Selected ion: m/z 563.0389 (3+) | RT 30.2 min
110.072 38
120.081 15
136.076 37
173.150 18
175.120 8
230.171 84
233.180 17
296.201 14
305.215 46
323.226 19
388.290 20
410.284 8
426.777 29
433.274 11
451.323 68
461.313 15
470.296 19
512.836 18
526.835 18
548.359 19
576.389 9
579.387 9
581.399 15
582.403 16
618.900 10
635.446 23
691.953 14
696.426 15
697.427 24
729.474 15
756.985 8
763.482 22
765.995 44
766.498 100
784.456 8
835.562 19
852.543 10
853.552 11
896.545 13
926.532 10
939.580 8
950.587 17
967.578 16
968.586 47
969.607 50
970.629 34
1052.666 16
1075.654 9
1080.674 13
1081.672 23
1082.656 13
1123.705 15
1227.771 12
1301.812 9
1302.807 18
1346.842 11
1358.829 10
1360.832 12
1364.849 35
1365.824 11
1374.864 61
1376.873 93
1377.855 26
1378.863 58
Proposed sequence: (+304.21)-K(+304.21)DSLAIK(+304.21) (fairly confident, 95%)
Mods: a TMTpro tag on the N-terminus, a TMTpro tag on K1 and a TMTpro tag on K7 | Formula: C58[13C]21H138N12[15N]6O20 | Precursor mass error: +5.2 ppm | Backbone bonds with an ion: 6 of 6 | Observed mass: 1686.095 Da | Order not fixed by the main ion series: none
Peak assignments: {"451.323": "y1", "635.446": "y3", "835.562": "y5", "950.587": "y6", "852.543": "b2", "426.777": "b2++", "939.580": "b3", "470.296": "b3++", "1052.666": "b4", "526.835": "b4++", "1123.705": "b5", "618.900": "b6++", "305.215": "tag ion"}

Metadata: Organism(s): Mus musculus. Experimental condition: material: medial prefrontal cortex. The digest was prepared with trypsin. The experiment used Orbitrap Fusion Lumos as its mass spectrometer.